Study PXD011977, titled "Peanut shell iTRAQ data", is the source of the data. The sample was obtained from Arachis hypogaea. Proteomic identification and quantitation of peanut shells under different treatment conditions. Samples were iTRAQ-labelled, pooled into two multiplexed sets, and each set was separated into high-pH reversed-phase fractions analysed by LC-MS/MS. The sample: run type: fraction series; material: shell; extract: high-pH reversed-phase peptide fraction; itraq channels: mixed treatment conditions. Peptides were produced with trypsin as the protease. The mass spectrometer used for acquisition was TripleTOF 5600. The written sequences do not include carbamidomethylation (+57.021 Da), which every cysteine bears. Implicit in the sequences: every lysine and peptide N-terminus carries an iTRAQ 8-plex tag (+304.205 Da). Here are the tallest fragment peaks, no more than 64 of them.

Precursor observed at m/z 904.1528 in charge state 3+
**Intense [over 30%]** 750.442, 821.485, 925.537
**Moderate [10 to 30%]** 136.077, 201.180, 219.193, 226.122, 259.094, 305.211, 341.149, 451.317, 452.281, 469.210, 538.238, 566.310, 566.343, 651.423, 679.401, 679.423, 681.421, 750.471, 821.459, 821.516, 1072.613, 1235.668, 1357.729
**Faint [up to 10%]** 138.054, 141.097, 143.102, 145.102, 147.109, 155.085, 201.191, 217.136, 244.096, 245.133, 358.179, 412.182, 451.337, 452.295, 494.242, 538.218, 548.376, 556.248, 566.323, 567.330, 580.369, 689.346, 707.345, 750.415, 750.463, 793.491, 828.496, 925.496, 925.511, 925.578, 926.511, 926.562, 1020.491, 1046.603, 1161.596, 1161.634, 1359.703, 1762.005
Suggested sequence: FNIAAPGADQSVYFPFTEK (secure, 99%)
Calculated mass: 2709.4264 Da | Mass error: +3.8 ppm | Source protein: Sucrose synthase (Ahy_B05g075716, A0A444Z1T8) | Location: 525-543 | Species: Arachis hypogaea | Measured neutral mass: 2709.437 Da | Order not fixed by the main ion series: P6-A8, Q10-V12
Fragment matches: imm Y (136.077), internal-APG (226.122), internal-DQ (244.096), internal-PGAD (341.149), y1+ (451.317), b1+ (452.281), internal-PGADQ (469.210), b2+ (566.323), y2+ (580.369), a3+ (651.423), b3+ (679.401), y3+ (681.421), b4+ (750.442), a5+ (793.491), b5+ (821.485), y4+ (828.496), y5+ (925.537), b8+ (1046.603), y6+ (1072.613), b9+ (1161.634), y7+ (1235.668), b11-NH3+ (1359.703)